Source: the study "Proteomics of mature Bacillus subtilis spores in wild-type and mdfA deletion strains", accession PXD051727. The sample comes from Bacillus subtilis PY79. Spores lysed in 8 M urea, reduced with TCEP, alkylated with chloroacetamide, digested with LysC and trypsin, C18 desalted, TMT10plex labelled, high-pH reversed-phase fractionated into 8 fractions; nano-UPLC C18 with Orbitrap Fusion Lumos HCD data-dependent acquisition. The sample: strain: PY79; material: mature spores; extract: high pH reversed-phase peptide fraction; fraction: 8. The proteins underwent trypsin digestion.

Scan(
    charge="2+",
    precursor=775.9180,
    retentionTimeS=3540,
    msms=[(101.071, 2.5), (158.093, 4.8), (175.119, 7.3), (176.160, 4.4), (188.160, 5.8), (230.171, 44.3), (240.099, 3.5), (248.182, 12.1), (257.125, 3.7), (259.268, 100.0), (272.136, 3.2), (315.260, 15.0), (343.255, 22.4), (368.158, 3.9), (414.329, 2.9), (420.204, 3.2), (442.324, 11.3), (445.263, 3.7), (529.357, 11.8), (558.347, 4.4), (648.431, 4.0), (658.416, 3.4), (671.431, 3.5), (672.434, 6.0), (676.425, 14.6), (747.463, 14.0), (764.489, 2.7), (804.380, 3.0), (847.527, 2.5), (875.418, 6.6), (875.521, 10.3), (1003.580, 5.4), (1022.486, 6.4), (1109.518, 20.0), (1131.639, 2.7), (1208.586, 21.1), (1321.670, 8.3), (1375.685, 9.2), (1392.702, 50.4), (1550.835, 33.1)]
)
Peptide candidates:
  (tmt)-LVSFAQQQMGGR (prob. 99%)
Elemental formula: C64[13C]4H112N19[15N]O19S | Theoretical neutral mass: 1549.8238 Da | Intensity explained: 55% | Bond coverage: 9 of 11 | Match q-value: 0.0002 | Organism: Bacillus subtilis
Interpreted peaks: Q immonium 101.071, y1-NH3+ 158.093, y1+ 175.119, tag ion 230.171, y3-NH3+ 272.136, a1+ 315.260, b1+ 343.255, a2+ 414.329, y4+ 420.204, b2+ 442.324, b3+ 529.357, a4+ 648.431, b4-H2O+ 658.416, b4+ 676.425, b5+ 747.463, y7+ 804.380, a6+ 847.527, y8+ 875.418, b6+ 875.521, b7+ 1003.580, y9+ 1022.486, y10+ 1109.518, b8+ 1131.639, y11+ 1208.586, prec+ 1550.835